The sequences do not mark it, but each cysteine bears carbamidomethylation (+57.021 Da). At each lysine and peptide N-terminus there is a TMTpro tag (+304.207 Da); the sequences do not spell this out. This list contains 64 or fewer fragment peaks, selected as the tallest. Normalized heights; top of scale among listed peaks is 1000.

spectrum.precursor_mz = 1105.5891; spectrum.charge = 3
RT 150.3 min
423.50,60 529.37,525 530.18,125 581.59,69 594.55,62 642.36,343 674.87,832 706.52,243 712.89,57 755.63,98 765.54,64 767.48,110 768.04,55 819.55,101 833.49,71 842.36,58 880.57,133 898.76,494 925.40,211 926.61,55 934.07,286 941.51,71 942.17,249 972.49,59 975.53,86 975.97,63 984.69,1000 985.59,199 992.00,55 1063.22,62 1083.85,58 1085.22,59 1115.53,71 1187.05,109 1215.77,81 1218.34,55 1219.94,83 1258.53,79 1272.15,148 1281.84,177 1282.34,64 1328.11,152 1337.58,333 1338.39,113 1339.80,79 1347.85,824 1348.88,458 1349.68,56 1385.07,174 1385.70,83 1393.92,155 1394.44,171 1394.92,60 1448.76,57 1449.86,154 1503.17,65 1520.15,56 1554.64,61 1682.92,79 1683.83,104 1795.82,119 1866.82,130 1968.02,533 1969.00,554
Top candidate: LYWINEDGEEELATPPLDGIILPGVTR
Certainty: fairly high, 90%
Also possible: none
Mods: only the fixed ones; Elemental formula: C145[13C]7H237N33[15N]2O47; Calculated mass: 3313.7407 Da; Share of listed intensity explained: 66%; Bonds covered: 11 of 26; Protein: Branched-chain-amino-acid aminotransferase, cytosolic (Bcat1, P24288); Location: 265-291; Neutral mass: 3313.745 Da; Peptide ends: one end was not made by the enzyme; Stretches of unproven order: L1-Y2, N5-E9, P15-I20, P23-R27
Peak labels: 529.37 -> y(5), 530.18 -> y(5) iso1, 581.59 -> b(2), 642.36 -> y(6), 674.87 -> y(13)++, 712.89 -> b(9)++, 755.63 -> y(7), 767.48 -> b(3), 880.57 -> b(4), 898.76 -> b(12)++, 934.07 -> b(13)++, 975.53 -> b(14)-H2O++, 984.69 -> b(14)++, 1218.34 -> y(23)++, 1328.11 -> b(21)-H2O++, 1337.58 -> b(21)++, 1347.85 -> y(13), 1348.88 -> y(13) iso1, 1393.92 -> b(22)++, 1682.92 -> b(11), 1795.82 -> b(12), 1866.82 -> b(13), 1968.02 -> b(14), 1969.00 -> b(14) iso1

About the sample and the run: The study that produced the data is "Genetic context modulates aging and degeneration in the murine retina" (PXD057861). The sample is from Mus musculus. Experimental condition: material: retina; mixed conditions: nine mouse strains at 4, 12 and 18 months, both sexes, plus pooled carrier channel. Proteins were subjected to digestion with trypsin. MS2 spectra: CID, acquired on Orbitrap Eclipse. MS2 resolution: low (0.5 m/z tolerance).